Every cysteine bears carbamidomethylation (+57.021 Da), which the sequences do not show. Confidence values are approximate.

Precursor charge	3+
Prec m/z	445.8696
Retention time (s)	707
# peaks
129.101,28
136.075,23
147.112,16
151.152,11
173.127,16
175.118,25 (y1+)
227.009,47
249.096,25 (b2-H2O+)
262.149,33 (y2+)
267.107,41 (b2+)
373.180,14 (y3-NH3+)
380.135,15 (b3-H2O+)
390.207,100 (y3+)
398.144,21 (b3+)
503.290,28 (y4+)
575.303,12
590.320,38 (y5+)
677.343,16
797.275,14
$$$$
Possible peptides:
#1 EHMSSSSSLQSR, confident
PTMs: none; Error: -1.1 ppm; Explained intensity: 65%; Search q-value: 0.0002; From protein: Histone deacetylase complex subunit SAP130 (SAP130, Q9H0E3); Taxon: Homo sapiens; Precursor neutral mass: 1334.587 Da; Order not fixed by the main ion series: E1-H2

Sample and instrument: Taxon: Homo sapiens. The proteins were cleaved with trypsin. Run on Orbitrap Exploris 480, fragmented with HCD.